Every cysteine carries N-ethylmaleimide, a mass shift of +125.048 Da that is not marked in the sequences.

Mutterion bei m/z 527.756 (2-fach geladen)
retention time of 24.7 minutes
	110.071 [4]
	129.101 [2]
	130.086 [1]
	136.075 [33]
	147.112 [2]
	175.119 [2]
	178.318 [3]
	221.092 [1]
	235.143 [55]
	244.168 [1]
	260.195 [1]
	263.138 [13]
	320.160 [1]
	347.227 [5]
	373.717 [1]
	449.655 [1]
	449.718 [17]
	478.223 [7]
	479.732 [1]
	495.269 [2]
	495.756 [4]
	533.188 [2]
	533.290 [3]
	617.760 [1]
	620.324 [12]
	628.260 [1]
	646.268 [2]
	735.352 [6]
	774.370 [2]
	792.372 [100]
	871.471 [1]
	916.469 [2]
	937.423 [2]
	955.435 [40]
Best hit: VYGDSGESLK (prob. 99%)
Elemental formula: C45H71N11O18 | Calculated mass: 1053.4979 Da | Explained intensity: 86% | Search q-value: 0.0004 | Precursor neutral mass: 1053.497 Da | Residues the ladder does not order: G6-E7
Ions assigned: 792.372 (y8), 235.143 (a2), 955.435 (y9), 136.075 (imm(Y)), 263.138 (b2), 620.324 (y6), 478.223 (y9 2+), 735.352 (y7), 347.227 (y3), 533.290 (y5), 129.101 (y1-H2O), 147.112 (y1), 774.370 (y8-H2O), 937.423 (y9-H2O), 320.160 (b3), 130.086 (y1-NH3), 260.195 (y2), 221.092 (int. YG)

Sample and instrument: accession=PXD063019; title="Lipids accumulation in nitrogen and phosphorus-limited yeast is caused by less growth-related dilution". Organisms in this study: Yarrowia lipolytica and Rhodotorula toruloides. Conditions of this sample: strain: IFO0880; material: cells; method: label-free data-dependent acquisition, Orbitrap Fusion Lumos. Proteins were proteolysed with trypsin. Fragmentation by HCD.